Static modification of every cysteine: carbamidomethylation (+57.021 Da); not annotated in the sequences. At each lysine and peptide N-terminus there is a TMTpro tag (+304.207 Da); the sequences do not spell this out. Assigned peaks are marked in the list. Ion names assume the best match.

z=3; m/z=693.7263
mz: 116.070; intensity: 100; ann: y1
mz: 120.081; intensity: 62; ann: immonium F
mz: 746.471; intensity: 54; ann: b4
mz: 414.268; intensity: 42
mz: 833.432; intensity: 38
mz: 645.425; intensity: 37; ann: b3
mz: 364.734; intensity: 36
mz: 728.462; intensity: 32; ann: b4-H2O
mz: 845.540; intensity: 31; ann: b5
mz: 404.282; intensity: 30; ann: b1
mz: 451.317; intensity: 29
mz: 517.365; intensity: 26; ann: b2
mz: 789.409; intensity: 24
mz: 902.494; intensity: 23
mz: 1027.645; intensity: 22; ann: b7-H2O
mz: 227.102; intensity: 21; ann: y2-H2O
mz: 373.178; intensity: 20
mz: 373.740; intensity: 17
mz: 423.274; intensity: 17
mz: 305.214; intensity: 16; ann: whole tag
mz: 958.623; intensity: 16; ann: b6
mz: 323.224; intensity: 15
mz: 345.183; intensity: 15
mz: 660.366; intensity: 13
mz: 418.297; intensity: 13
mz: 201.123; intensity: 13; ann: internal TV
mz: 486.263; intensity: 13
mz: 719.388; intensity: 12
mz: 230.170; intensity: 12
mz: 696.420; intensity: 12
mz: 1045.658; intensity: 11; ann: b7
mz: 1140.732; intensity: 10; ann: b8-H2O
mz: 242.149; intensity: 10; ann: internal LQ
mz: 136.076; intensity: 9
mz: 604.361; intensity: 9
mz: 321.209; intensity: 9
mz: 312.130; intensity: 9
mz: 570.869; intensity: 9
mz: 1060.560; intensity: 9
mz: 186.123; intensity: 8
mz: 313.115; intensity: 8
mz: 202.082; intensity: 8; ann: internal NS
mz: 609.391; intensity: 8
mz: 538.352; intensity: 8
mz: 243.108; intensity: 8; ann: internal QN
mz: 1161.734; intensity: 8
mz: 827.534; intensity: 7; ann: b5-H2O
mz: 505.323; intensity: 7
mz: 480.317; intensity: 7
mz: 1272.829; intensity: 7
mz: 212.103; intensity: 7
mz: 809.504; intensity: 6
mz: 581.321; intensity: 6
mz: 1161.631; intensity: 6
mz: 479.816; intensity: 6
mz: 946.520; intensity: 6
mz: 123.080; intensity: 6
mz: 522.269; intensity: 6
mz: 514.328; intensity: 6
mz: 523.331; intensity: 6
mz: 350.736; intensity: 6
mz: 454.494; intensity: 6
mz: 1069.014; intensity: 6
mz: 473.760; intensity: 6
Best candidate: VLQTVLSLIQNSFSEP
Confidence: very strong
Close rivals: none in contention
Modifications: only the fixed ones | Elemental formula: C88[13C]7H156N20[15N]2O29 | Intensity explained: 48% | Protein match: UMP-CMP kinase 2, mitochondrial (CMPK2, Q5EBM0) | Taxon: Homo sapiens | Neutral mass: 2078.157 Da | Order not shown by the fragments: L8-E15

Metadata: The sample derives from Homo sapiens. Proteolysis: trypsin. Acquired on Orbitrap Exploris 480 with HCD.